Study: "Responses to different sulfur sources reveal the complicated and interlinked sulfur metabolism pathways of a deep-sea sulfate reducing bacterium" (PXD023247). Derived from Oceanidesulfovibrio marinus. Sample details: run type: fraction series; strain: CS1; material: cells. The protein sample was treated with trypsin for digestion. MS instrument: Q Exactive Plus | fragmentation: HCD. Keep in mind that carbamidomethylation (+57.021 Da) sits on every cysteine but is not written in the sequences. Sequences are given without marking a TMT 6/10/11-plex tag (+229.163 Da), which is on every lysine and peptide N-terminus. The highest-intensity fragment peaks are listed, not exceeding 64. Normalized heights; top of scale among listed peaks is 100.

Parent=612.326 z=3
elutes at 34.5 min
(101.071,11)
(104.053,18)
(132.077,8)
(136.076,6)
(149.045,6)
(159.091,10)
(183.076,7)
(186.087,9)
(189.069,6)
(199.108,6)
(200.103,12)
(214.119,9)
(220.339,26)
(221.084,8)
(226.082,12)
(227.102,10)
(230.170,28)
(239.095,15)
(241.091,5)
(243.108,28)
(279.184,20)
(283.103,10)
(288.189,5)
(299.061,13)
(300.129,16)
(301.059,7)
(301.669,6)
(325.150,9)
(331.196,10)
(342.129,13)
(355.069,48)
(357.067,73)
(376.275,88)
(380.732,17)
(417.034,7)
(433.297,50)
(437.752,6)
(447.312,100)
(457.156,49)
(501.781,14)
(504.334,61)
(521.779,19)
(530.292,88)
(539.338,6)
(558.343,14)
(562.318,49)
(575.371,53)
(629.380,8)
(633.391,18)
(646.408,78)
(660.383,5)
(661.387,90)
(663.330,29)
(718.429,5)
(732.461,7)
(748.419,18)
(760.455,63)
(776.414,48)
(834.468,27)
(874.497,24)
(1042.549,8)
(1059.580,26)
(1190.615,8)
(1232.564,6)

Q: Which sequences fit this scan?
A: FDGGGIPEDDVAGK
Probability correct: 0.99

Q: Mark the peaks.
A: tag ion = 230.170; y1 = 376.275; y2 = 433.297; y3 = 504.334; b5 = 663.330; y5 = 718.429; a6 = 748.419; b6 = 776.414; b10 = 1232.564
Looks chimeric with: FGQVVNQGMAQAK (3+), giving y2 = 447.312; b3 = 562.318; y3 = 575.371; y4 = 646.408; b4 = 661.387; b5 = 760.455; y6 = 834.468; b6 = 874.497; b8 = 1059.580; b9 = 1190.615